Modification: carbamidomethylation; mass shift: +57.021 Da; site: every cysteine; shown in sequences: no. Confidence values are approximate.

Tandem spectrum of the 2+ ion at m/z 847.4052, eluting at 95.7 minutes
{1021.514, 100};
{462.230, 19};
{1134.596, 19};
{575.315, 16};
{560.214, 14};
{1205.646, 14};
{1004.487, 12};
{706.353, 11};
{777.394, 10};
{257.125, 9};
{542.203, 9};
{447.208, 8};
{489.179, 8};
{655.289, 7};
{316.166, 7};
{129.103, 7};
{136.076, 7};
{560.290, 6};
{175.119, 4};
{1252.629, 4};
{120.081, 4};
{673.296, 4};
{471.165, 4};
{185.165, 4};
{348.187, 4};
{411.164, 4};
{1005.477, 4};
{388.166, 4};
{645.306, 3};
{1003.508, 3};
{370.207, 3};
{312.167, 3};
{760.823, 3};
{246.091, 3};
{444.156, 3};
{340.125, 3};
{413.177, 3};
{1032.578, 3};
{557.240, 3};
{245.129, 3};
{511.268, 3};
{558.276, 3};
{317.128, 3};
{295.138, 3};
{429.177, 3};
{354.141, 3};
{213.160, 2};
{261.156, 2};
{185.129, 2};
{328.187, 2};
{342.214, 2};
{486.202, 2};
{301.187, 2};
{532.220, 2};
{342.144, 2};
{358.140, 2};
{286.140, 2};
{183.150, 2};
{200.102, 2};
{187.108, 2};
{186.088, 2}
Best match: GDMGGAALPFAMLNSNK, probability 99%
Mods: none
Molecular formula: C72H116N20O23S2
Error: -0.3 ppm
Matched intensity: 78%
Cleavages seen: 9 of 16
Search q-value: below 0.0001
Protein: L-carnitine dehydratase/bile acid-inducible protein F (Pden_3227, A1B714)
Location: 62-78
Measured neutral mass: 1692.796 Da
Ions assigned: 120.08 is imm. F, 129.10 is y1-H2O, 185.13 is int AL, 186.09 is int GGA, 200.10 is int GAA, 245.13 is int PF, 246.09 is int MGG, 257.13 is int GGAA, 261.16 is y2, 316.17 is int PFA, 317.13 is int MGGA, 348.19 is y3, 447.21 is int PFAM, 462.23 is y4, 471.17 is b6-H2O, 489.18 is b6, 511.27 is y9²⁺, 532.22 is a7, 542.20 is b7-H2O, 560.21 is b7, 560.29 is int PFAML, 575.32 is y5, 645.31 is a8, 655.29 is b8-H2O, 673.30 is b8, 706.35 is y6, 777.39 is y7, 1003.51 is y9-H2O, 1004.49 is y9-NH3, 1021.51 is y9, 1134.60 is y10, 1205.65 is y11

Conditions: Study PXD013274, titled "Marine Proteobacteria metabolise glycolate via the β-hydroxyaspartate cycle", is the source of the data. Sample origin: Paracoccus denitrificans PD1222. Conditions of this sample: strain: PD1222; material: cells; time: mid-exponential phase; extract: SDS lysate, tryptic peptides (SP3). Peptides were generated by digestion with trypsin. Measurements were performed with Q Exactive as the instrument.